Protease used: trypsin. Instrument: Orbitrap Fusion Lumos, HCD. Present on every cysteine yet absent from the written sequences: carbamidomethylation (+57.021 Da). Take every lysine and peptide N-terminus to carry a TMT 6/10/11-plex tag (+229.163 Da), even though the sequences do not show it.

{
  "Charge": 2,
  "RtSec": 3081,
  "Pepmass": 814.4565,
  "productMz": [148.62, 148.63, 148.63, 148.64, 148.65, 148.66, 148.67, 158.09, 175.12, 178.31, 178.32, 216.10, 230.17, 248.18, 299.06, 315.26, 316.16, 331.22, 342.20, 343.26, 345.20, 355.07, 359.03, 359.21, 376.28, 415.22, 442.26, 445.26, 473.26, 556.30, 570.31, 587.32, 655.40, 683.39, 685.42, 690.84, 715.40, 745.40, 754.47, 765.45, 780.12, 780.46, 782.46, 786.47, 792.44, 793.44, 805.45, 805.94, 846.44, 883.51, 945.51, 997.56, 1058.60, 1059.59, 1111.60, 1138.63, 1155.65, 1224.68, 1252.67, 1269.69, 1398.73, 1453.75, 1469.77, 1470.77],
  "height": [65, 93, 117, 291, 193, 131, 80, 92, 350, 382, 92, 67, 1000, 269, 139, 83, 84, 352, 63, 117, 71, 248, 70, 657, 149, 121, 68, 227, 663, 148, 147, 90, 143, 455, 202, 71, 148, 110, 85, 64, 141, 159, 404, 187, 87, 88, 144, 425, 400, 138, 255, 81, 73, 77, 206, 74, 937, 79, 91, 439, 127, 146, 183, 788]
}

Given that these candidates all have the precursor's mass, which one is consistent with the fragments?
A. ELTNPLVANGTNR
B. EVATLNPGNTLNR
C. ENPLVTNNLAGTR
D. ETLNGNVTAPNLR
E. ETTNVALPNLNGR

Best fit: C
How many b and y ions match? 3 for A, 3 for B, 16 for C, 3 for D and 3 for E.

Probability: 99%
Peak annotations: 158.09 = y1-17, 175.12 = y1, 216.10 = int(TN), 230.17 = tag ion, 316.16 = y3-17, 331.22 = a1, 359.21 = b1, 445.26 = a2, 473.26 = b2, 570.31 = b3, 655.40 = a4, 683.39 = b4, 745.40 = y7, 754.47 = a5, 782.46 = b5, 805.45 = precursor-18^2, 805.94 = precursor-17^2, 846.44 = y8, 883.51 = b6, 945.51 = y9, 997.56 = b7, 1058.60 = y10, 1111.60 = b8, 1155.65 = y11, 1224.68 = b9, 1252.67 = y12-17, 1269.69 = y12